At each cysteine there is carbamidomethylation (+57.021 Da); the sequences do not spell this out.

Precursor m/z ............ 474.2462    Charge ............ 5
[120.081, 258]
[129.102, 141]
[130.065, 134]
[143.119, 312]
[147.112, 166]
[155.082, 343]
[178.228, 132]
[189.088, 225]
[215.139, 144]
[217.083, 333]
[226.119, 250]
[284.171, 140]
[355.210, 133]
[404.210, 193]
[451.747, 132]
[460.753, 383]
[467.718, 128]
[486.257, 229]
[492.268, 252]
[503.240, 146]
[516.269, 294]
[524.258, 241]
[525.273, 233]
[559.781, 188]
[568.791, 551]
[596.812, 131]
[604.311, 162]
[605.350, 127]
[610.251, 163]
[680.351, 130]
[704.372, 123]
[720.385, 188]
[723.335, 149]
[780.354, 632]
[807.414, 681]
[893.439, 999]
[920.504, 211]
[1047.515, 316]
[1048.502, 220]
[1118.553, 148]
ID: AVEHLDDLPGALSELSDLHAHK, 0.99
Mods: none
Chemical formula: C103H163N29O35
Monoisotopic mass: 2366.1866 Da
Share of listed intensity explained: 79%
Cleavages seen: 14 of 21
Protein match: Hemoglobin subunit alpha (HBA, P01966)
Matched peaks: 147.112 -> y1; 284.171 -> y2; 355.210 -> y3; 492.268 -> y4; 605.350 -> y5; 720.385 -> y6; 807.414 -> y7; 404.210 -> y7^2+; 920.504 -> y8; 460.753 -> y8^2+; 525.273 -> y9^2+; 568.791 -> y10^2+; 780.354 -> b7; 893.439 -> b8; 1047.515 -> b10; 524.258 -> b10^2+; 1118.553 -> b11; 559.781 -> b11^2+; 129.102 -> y1-H2O; 451.747 -> y8-H2O^2+; 516.269 -> y9-H2O^2+; 680.351 -> y13-H2O^2+; 143.119 -> a2; 155.082 -> internal PG; 189.088 -> internal SE-CO; 217.083 -> internal SE; 226.119 -> internal PGA

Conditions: The sample was taken from Mus musculus. Digestion of the proteins employed trypsin. Measured on Orbitrap Fusion Lumos (HCD).